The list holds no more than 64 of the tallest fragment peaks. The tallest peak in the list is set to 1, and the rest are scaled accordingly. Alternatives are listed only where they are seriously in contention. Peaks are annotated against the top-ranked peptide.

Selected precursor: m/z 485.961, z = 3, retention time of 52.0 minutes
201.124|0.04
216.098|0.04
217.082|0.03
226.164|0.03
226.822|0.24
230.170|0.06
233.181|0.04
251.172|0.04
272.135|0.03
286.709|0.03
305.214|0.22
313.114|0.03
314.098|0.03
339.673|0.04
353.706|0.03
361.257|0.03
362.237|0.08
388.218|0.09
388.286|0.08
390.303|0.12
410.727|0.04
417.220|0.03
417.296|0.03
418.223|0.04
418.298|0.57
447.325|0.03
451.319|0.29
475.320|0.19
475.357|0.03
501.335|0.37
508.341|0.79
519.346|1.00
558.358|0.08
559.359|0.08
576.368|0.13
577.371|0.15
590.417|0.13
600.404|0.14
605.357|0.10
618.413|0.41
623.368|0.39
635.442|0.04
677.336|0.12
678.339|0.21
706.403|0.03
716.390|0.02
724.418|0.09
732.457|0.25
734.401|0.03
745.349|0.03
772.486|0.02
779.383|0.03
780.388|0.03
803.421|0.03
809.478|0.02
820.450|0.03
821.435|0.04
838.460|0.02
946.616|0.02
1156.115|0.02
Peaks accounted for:
451.319	y1
226.164	y1++
508.341	y2
623.368	y3
724.418	y4
838.460	y5
418.298	b1
519.346	b2
618.413	b3
732.457	b4
605.357	y3-H2O
706.403	y4-H2O
353.706	y4-H2O++
820.450	y5-H2O
821.435	y5-NH3
410.727	y5-H2O++
501.335	b2-H2O
600.404	b3-H2O
390.303	a1
590.417	a3
201.124	internal-TV
216.098	internal-NT
217.082	internal-TD
305.214	intact tag
Sequences that fit:
1. (tmtpro)-ITVNTDGK(tmtpro) [0.99]
PTMs: a TMTpro tag on the N-terminus and a TMTpro tag on K8
Chemical formula: C51[13C]14H112N12[15N]4O20
Explained intensity: 70%
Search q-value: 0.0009
From protein: Aminopeptidase N (pepN, Q6MK88)
Residues the ladder does not order: none

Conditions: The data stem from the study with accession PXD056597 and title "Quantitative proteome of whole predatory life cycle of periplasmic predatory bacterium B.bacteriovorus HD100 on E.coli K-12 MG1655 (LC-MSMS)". The sample was prepared from Bdellovibrio bacteriovorus HD100. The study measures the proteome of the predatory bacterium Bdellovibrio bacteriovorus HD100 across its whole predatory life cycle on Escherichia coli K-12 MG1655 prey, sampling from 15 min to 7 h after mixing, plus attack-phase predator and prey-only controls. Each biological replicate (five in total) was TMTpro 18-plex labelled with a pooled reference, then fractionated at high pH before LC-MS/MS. Recorded for this sample: strain: HD100 and K-12 MG1655; material: cell pellet; genotype: wild type; medium: Ca/HEPES buffer. Proteins were subjected to digestion with trypsin. Source instrument: Orbitrap Fusion Lumos.